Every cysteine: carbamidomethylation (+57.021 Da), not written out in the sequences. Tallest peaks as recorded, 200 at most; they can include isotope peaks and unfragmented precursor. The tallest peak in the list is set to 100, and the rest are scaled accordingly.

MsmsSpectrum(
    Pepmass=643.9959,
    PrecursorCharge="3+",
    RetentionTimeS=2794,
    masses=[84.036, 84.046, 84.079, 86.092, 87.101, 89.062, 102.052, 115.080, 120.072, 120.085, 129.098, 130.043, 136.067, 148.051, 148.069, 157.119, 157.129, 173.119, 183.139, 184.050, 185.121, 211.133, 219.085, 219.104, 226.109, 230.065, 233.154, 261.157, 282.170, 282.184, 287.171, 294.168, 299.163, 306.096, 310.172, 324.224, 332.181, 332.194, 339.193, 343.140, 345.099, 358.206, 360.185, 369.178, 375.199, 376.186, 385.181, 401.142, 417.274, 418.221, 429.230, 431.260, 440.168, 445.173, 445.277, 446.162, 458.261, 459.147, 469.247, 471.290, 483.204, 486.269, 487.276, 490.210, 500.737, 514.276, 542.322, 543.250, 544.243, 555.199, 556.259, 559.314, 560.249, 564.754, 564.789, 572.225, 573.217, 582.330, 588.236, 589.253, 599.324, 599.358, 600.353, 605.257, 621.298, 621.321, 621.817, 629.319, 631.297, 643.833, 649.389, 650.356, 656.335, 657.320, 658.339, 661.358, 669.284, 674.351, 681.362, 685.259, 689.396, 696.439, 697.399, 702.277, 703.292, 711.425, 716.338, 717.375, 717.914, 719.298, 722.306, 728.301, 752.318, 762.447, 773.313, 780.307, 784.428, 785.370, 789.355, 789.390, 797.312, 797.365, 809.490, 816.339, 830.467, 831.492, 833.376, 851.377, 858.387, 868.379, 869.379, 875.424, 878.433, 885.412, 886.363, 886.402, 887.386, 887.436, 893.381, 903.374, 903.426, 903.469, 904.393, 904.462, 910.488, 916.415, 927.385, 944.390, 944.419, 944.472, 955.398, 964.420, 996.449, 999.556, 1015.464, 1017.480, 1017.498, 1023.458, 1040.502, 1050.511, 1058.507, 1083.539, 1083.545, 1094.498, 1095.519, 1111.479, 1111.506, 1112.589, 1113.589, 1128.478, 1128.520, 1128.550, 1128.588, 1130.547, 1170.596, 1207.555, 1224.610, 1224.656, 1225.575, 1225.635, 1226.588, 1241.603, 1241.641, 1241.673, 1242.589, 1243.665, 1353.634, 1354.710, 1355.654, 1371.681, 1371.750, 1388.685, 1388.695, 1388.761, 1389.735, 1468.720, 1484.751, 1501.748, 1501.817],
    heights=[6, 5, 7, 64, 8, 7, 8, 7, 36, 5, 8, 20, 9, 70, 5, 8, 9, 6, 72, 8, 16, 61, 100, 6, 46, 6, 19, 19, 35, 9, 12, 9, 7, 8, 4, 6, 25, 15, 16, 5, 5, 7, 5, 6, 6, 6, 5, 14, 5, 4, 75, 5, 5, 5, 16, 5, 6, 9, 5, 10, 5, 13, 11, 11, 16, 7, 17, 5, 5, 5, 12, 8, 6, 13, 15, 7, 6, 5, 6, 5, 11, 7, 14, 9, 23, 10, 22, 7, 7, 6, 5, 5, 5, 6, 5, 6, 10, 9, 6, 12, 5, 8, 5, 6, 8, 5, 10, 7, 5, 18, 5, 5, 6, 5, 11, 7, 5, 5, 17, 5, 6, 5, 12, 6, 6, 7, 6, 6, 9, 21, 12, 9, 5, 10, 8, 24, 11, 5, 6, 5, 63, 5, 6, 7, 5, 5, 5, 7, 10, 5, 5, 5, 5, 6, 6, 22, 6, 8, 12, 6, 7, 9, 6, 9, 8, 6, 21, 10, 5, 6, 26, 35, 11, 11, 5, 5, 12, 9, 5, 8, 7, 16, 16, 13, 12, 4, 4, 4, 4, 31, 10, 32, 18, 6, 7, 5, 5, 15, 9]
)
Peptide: LAFLNDDNPQIFIPIAE (0.99)
Modified residues: none | Molecular formula: C90H136N20O27 | Precursor error: -11.7 ppm | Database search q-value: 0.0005 | Precursor neutral mass: 1928.966 Da
Ions assigned: 324.224 -> int IPI, 332.181 -> y3, 332.194 -> b3, 345.099 -> int NDD, 375.199 -> int FLN, 429.230 -> y4, 445.277 -> b4, 459.147 -> int NDDN, 471.290 -> int IFIP, 486.269 -> int PQIF, 542.322 -> y5, 559.314 -> b5, 656.335 -> b6-H2O, 657.320 -> b6-NH3, 674.351 -> b6, 875.424 -> a8, 885.412 -> b8-H2O, 886.402 -> b8-NH3, 903.426 -> b8, 1111.506 -> b10-NH3, 1128.520 -> b10, 1224.610 -> b11-NH3, 1241.603 -> b11, 1353.634 -> y12-H2O, 1371.681 -> y12, 1388.685 -> b12, 1484.751 -> b13-NH3, 1501.748 -> b13

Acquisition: Sample details: organism: Helicobacter pylori. Protein digestion was performed with trypsin.